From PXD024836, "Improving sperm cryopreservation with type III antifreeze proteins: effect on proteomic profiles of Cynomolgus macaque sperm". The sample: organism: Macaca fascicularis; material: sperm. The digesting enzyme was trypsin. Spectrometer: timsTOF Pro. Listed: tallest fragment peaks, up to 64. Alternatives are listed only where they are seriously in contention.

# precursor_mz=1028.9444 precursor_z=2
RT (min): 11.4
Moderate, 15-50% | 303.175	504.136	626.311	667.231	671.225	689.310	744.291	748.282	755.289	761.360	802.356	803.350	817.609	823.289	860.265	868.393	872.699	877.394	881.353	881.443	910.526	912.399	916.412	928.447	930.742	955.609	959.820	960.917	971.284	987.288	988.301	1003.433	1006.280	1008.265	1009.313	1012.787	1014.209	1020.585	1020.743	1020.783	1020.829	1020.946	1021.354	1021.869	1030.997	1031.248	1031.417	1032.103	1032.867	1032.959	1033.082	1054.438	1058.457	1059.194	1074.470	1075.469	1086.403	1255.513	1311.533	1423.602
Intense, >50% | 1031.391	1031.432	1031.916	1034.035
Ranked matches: {"HLLC(+57.02)TNEDASNPASEDQR": "good"}
Mods: carbamidomethylation on C4
Chemical formula: C81H129N27O34S
Calculated mass: 2055.8916 Da
Matched intensity: 14%
Backbone bonds with an ion: 7 of 17
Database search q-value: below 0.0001
Precursor neutral mass: 2055.874 Da
Assigned peaks: {"y2": 303.175, "y7": 802.356, "y8": 916.412, "y9": 1003.433, "y10": 1074.470, "b7": 868.393, "b9": 1054.438, "b11": 1255.513, "b13": 1423.602}